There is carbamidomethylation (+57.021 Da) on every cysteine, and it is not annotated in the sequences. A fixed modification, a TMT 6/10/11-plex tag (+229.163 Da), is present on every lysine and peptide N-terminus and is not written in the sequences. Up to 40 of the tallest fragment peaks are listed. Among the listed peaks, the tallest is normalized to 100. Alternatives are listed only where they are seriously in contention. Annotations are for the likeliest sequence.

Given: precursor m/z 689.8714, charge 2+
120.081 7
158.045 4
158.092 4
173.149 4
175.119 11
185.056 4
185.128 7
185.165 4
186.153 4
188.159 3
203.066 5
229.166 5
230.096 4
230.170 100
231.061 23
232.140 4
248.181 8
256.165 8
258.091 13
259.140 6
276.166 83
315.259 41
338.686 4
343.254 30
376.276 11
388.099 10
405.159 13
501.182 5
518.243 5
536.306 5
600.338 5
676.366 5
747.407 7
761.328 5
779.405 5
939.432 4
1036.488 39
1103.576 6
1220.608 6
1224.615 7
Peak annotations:
175.119 y1
276.166 y2
779.405 y7
939.432 y8
1036.488 y9
343.254 b1
600.338 b3
747.407 b4
1103.576 b8
158.092 y1-NH3
259.140 y2-NH3
315.259 a1
185.128 internal LA
230.096 internal PC-CO
258.091 internal PC
405.159 internal PCF
518.243 internal PCFL
120.081 imm F
230.170 whole tag
Plausible peptides:
1. IPCFLAGDTR (0.99)
Intensity explained: 74% | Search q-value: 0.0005 | Neutral mass: 1377.728 Da

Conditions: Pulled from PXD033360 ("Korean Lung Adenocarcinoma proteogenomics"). The analysed material came from Homo sapiens. The digesting enzyme was trypsin. Data were collected with HCD fragmentation on Q Exactive.